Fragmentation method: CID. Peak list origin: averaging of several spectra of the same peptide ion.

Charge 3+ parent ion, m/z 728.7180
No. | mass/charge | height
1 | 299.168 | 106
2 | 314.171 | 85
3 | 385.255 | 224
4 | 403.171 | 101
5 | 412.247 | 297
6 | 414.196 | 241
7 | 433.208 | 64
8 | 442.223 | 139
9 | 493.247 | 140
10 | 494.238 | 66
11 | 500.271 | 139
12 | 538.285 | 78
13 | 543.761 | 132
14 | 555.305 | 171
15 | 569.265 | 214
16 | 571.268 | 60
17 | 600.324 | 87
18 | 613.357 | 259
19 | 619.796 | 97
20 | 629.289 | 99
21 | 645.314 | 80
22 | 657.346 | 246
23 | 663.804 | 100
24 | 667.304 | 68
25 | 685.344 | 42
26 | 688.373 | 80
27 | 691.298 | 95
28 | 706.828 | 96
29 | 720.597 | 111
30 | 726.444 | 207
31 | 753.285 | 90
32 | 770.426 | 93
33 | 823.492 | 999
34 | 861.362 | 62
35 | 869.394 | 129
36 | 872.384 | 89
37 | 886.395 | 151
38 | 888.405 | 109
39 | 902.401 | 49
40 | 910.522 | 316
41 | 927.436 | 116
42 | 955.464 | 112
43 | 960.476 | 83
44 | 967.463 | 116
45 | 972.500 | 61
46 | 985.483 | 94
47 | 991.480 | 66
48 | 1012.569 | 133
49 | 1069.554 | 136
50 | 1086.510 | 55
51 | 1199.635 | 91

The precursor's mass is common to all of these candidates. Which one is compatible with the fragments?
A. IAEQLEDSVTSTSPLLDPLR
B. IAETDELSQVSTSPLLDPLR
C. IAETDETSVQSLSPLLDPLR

Selected: A, IAEQLEDSVTSTSPLLDPLR. Match counts for b and y ions: 15 for A, 9 for B and 8 for C.

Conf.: almost certain
Fragment annotation: {"y(7)+": 823.492, "y(8)+": 910.522, "y(7)++": 412.247, "y(5)+": 613.357, "y(3)+": 385.255, "y(6)+": 726.444, "b(5)+": 555.305, "b(8)+": 886.395, "b(4)+": 442.223, "y(4)+": 500.271, "b(8)-NH3+": 869.394, "y(17)-NH3++": 927.436, "b(9)-H2O+": 967.463, "internal-DSVT": 403.171, "b(9)+": 985.483, "y(11)+": 1199.635, "y(11)++": 600.324, "b(3)+": 314.171, "b(5)-NH3+": 538.285, "b(6)-NH3+": 667.304, "y(18)-H2O++": 991.480, "b(10)+": 1086.510}